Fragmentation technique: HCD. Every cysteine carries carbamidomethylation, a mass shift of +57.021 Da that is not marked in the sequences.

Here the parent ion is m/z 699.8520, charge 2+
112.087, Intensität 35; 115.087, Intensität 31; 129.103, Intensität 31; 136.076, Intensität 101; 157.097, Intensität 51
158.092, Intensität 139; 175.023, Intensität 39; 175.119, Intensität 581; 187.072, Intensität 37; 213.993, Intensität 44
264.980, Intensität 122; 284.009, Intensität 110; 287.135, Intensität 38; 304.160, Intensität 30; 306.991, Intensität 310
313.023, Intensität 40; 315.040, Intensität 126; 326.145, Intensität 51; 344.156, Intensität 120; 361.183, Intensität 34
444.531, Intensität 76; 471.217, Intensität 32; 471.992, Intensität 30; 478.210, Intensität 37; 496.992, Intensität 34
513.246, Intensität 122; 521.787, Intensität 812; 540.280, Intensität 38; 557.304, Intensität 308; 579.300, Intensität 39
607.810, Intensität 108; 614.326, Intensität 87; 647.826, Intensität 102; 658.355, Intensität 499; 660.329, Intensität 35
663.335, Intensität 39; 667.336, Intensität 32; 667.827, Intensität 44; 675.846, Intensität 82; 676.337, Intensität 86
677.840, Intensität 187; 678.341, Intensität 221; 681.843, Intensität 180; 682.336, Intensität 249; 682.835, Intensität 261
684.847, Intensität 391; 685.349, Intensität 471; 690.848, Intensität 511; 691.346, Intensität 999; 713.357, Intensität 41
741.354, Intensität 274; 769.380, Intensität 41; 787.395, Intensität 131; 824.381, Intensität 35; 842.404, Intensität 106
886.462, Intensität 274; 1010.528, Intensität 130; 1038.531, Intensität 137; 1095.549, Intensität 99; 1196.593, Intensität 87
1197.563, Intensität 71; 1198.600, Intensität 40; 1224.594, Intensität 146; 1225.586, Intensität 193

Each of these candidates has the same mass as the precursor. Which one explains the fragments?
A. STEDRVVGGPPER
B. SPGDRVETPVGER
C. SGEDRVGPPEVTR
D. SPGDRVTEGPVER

Answer B: SPGDRVETPVGER. Matched b and y fragment ions: 5 for A, 16 for B, 2 for C and 13 for D.

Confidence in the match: high
Peak assignments: 112.087 [R-17 immonium], 157.097 [a2], 158.092 [y1-17], 175.119 [y1], 187.072 [internal GE], 287.135 [y2-17], 304.160 [y2], 344.156 [y3-17], 361.183 [y3], 513.246 [b5], 521.787 [y9^2+], 540.280 [y5-17], 557.304 [y5], 579.300 [y10^2+], 607.810 [y11^2+], 647.826 [y12-17^2+], 658.355 [y6], 690.848 [precursor-18^2+], 691.346 [precursor-17^2+], 713.357 [a7], 741.354 [b7], 769.380 [y7-18], 787.395 [y7], 824.381 [b8-18], 842.404 [b8], 886.462 [y8], 1010.528 [a10], 1038.531 [b10], 1095.549 [b11], 1196.593 [y11-18], 1224.594 [b12]